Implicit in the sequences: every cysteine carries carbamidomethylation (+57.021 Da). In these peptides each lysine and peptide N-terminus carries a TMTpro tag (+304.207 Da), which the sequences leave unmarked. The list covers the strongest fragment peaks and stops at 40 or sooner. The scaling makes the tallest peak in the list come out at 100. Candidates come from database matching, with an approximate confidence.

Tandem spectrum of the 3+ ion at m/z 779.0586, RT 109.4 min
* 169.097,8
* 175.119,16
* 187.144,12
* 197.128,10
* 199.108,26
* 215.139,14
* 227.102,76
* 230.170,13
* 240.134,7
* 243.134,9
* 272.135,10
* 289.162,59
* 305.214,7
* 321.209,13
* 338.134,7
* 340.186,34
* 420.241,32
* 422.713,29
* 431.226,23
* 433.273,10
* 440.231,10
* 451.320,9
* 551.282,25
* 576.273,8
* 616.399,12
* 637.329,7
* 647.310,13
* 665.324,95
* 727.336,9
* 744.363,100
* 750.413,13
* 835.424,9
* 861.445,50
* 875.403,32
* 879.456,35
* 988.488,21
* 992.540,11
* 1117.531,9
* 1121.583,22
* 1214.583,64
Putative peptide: DMNLTLEPEIMPAATDNR, probability 0.99
Modifications: only the fixed ones | Monoisotopic mass: 2334.1520 Da | Explained intensity: 85% | Bonds covered: 14 of 17 | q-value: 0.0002 | Protein: Aminoacylase-1 (ACY1, Q03154) | Protein positions: 333-350 | Taxon: Homo sapiens | Neutral mass: 2334.154 Da
Fragment matches:
175.12  y1 +R
289.16  y2 +N
576.27  y5 +ATD
647.31  y6 +A
744.36  y7 +P
875.40  y8 +M
988.49  y9 +I
1117.53  y10 +E
1214.58  y11 +P
420.24  b1 +D
551.28  b2 +M
665.32  b3 +N
879.46  b5 +LT
992.54  b6 +L
1121.58  b7 +E
272.14  y2-NH3
727.34  y7-NH3
861.45  b5-H2O
637.33  a3
169.10  internal-PA
187.14  internal-LT-CO
197.13  internal-LT-H2O
199.11  internal-EP-CO
215.14  internal-LT
227.10  internal-EP
240.13  internal-PAA
243.13  internal-LE
340.19  internal-LEP
305.21  tag ion

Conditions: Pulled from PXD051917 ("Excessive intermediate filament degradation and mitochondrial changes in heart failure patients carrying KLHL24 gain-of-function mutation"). The sample was sourced from Homo sapiens. Cardiomyocytes were lysed in SDS, reduced, alkylated, digested with trypsin, labelled with TMTpro, pooled and split into 20 high-pH fractions. FFPE heart tissue was digested label-free. Both were run on nanoLC C18 with Orbitrap Exploris 480 DDA. Proteins were proteolysed with trypsin. The peptide ions were fragmented by HCD; the mass spectrometer was Orbitrap Exploris 480.